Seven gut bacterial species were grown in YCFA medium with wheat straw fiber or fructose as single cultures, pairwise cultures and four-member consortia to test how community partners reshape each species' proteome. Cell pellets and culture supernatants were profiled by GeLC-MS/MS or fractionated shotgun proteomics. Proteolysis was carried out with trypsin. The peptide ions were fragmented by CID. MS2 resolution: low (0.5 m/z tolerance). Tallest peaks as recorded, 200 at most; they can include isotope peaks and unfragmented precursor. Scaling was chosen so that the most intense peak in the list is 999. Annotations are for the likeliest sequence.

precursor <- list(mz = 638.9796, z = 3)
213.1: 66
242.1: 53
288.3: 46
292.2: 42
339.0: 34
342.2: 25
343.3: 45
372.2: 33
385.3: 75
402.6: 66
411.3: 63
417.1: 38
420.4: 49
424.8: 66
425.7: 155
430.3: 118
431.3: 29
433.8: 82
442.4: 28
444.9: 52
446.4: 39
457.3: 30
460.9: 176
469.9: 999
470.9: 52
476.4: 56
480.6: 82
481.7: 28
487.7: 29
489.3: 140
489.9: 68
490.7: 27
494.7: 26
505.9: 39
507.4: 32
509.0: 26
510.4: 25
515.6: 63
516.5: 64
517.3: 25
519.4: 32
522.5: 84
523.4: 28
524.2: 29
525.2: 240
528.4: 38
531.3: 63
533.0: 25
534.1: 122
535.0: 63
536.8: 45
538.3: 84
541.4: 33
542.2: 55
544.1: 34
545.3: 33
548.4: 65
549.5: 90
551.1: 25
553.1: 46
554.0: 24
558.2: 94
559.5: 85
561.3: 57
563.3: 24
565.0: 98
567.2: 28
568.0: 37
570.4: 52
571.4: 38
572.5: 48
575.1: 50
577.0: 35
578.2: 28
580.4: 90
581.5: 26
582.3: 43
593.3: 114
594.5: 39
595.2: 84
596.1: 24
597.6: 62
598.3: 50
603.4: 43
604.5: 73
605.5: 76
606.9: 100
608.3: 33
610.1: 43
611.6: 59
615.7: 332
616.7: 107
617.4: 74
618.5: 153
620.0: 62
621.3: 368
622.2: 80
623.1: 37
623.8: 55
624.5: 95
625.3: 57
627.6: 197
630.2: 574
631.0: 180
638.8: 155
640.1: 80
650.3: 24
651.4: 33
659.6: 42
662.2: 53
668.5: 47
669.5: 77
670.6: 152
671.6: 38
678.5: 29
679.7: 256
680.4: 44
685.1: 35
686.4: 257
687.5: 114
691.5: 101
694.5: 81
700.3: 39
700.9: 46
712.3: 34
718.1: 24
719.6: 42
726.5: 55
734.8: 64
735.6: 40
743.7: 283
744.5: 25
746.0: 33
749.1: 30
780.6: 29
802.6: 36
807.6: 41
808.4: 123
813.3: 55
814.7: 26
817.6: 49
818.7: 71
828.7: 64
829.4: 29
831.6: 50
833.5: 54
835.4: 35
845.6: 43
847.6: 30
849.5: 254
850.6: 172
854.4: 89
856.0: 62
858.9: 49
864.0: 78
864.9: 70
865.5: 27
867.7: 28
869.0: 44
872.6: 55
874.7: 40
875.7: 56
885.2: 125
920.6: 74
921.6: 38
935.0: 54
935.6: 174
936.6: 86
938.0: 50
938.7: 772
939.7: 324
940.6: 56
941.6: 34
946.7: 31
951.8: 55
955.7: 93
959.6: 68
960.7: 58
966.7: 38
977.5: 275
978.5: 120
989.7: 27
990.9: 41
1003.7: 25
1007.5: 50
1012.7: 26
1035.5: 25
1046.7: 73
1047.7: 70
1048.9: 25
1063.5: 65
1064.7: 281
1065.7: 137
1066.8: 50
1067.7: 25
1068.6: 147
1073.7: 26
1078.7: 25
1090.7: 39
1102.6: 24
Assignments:
b4 430.3
b4 M+1 431.3
y4 446.4
y8²⁺ 469.9
b8²⁺ 489.3
y9²⁺ 534.1
b5 558.2
y5 593.3
y10²⁺ 615.7
y11²⁺ 679.7
b6 686.4
b6 M+1 687.5
y6 694.5
y12²⁺ 743.7
b7 849.5
b7 M+1 850.6
b15²⁺ 885.2
y8 938.7
y8 M+1 939.7
b8 977.5
b8 M+1 978.5
Best hit: STLQQQYQPM[+15.9949]TFDAIK (high, 99%)
PTMs: oxidation on M10; Molecular formula: C84H131N21O28S; Monoisotopic mass: 1913.9193 Da; Share of listed intensity explained: 31%; Backbone bonds with an ion: 9 of 15; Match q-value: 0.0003; Protein match: DNA-directed RNA polymerase subunit beta' (rpoC, A0A1M5ZRN0); Position in protein: 18-33; Species: Butyrivibrio fibrisolvens